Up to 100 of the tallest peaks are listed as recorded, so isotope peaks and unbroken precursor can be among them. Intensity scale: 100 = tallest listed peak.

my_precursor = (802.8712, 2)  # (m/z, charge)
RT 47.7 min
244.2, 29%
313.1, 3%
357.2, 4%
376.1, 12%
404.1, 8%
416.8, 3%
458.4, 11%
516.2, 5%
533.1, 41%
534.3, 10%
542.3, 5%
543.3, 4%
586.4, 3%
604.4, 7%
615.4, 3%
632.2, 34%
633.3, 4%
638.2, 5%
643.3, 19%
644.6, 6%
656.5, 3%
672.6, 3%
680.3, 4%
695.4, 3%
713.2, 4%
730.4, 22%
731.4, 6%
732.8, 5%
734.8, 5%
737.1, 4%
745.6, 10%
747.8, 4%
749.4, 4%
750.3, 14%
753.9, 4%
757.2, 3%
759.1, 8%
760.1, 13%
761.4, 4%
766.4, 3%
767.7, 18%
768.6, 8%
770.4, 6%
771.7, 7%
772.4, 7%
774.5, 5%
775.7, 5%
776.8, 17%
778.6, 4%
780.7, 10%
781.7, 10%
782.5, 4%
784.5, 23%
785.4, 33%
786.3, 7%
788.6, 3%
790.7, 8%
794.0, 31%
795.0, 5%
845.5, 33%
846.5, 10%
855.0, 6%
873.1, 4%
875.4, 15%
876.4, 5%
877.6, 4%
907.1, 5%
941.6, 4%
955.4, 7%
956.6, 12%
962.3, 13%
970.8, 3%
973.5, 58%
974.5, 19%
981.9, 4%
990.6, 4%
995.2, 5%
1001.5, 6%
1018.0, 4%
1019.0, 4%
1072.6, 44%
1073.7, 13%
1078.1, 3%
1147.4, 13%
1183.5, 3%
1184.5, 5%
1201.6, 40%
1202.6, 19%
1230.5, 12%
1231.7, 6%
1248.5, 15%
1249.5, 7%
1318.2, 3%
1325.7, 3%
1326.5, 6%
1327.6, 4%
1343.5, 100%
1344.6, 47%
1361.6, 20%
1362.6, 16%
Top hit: (+57.02)-C(+57.02)WEVQDSGQTIPK [fair, 75%] / none of these [speculative, 25%]
Labelled peaks: 244.2: y2 | 357.2: y3 | 458.4: y4 | 586.4: y5 | 643.3: y6 | 730.4: y7 | 845.5: y8 | 973.5: y9 | 1072.6: y10 | 1201.6: y11 | 404.1: b2 | 533.1: b3 | 632.2: b4 | 875.4: b6 | 962.3: b7 | 1147.4: b9 | 1248.5: b10 | 1361.6: b11 | 955.4: y9-H2O | 1183.5: y11-H2O | 1184.5: y11-NH3 | 1230.5: b10-H2O | 1343.5: b11-H2O | 376.1: a2 | 794.0: precursor-H2O^2 | 633.3: b4 M+1 | 731.4: y7 M+1 | 846.5: y8 M+1 | 876.4: b6 M+1 | 974.5: y9 M+1 | 1073.7: y10 M+1 | 1202.6: y11 M+1 | 1231.7: b10-H2O M+1 | 1249.5: b10 M+1 | 1344.6: b11-H2O M+1 | 1362.6: b11 M+1

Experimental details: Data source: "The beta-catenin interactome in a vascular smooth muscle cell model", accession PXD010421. The sample originates from Rattus norvegicus. Recorded for this sample: strain: A10 (ATCC CRL-1476); material: aortic vascular smooth muscle cells; medium: high glucose DMEM with 10% fetal bovine serum; treatment: rabbit serum control pull-down; extract: immunoprecipitate eluate. Digested with trypsin. Spectra from LTQ Orbitrap Elite, fragmentation method CID. Fragment tolerance: 0.5 m/z.